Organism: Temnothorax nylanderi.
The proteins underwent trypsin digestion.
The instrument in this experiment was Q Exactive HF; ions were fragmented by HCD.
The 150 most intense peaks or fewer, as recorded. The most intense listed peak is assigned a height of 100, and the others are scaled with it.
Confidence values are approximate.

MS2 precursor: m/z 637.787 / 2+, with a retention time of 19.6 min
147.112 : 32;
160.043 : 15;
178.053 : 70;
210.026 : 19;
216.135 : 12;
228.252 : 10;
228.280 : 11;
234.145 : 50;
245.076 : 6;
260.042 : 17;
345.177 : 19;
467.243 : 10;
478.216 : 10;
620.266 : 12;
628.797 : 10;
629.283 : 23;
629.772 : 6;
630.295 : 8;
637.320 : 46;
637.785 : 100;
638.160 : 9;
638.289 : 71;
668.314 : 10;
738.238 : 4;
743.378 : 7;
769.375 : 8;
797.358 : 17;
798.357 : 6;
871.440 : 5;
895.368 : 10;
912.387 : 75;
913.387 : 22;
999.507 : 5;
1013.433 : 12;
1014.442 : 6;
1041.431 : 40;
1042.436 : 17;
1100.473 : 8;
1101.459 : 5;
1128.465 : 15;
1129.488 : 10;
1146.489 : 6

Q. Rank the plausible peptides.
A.
#1 RFYSNEDESK, 99%

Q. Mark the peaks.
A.
147.11	y1
216.14	y2-18
234.15	y2
245.08	internal ED
345.18	y3-18
467.24	b3
478.22	y4
629.28	precursor-17^2
637.79	precursor^2
638.29	precursor^2 M+1
668.31	b5
797.36	b6
798.36	b6 M+1
895.37	b7-17
912.39	b7
913.39	b7 M+1
1013.43	a8
1014.44	a8 M+1
1041.43	b8
1042.44	b8 M+1
1100.47	y9-18
1128.47	b9

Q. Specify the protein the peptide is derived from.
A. Elongation factor 1-gamma (LOC112463236, A0A6J1QS30, Temnothorax curvispinosus), residues 298 to 307; it is shared, with other genes numbering 1.